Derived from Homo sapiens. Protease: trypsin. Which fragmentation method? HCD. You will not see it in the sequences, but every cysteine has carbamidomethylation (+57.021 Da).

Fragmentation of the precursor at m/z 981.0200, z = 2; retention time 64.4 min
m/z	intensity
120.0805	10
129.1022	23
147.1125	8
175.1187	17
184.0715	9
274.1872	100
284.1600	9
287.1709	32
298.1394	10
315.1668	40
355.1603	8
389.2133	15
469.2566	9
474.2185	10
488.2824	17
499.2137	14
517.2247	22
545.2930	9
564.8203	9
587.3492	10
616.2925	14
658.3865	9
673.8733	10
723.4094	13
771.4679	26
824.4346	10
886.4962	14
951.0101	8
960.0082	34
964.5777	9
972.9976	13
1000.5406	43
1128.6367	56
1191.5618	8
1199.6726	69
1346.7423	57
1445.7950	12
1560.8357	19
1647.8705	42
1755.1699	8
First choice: [+42.0106]-TGISDVFAKNDLAVVDVR
Estimated probability: 0.99
Runners-up: none close
Modifications: acetylation on the N-terminus | Calculated monoisotopic mass: 1960.0266 Da | Error: -0.6 ppm | Backbone bonds with an ion: 15 of 17 | Protein: Nucleolin (NCL, P19338) | Species: Homo sapiens | Order not shown by the fragments: T1-I3
Peak identities: 120.0805 imm(F); 175.1187 y1; 274.1872 y2; 389.2133 y3; 488.2824 y4; 564.8203 y10^2; 587.3492 y5; 658.3865 y6; 673.8733 y12^2; 723.4094 y13^2; 771.4679 y7; 824.4346 y15^2; 886.4962 y8; 1000.5406 y9; 1128.6367 y10; 1199.6726 y11; 1346.7423 y12; 1560.8357 y14; 1647.8705 y15